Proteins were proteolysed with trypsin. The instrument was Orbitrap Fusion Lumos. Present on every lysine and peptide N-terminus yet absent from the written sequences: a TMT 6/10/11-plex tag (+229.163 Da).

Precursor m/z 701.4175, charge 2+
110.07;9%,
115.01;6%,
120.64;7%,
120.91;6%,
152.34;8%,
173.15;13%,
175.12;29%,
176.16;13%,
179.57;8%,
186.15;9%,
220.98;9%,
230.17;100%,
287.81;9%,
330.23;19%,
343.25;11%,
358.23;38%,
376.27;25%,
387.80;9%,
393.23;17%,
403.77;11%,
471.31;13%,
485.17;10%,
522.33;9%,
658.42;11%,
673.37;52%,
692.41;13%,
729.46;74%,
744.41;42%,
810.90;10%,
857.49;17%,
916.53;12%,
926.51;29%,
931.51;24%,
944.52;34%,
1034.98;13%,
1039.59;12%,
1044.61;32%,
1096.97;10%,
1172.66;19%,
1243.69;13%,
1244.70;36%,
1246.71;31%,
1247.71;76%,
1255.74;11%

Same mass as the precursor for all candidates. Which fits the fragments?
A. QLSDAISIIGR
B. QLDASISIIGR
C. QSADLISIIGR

A; QLSDAISIIGR. b and y ions that find a matching peak: 11 for A, 9 for B and 7 for C.

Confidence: firm
Ion assignments: 175.12 [y1]; 230.17 [cleaved tag]; 330.23 [a1]; 358.23 [b1]; 471.31 [b2]; 658.42 [y6]; 673.37 [b4]; 692.41 [precursor-H2O^2+]; 729.46 [y7]; 744.41 [b5]; 857.49 [b6]; 916.53 [a7]; 926.51 [b7-H2O]; 931.51 [y9]; 944.52 [b7]; 1039.59 [b8-H2O]; 1044.61 [y10]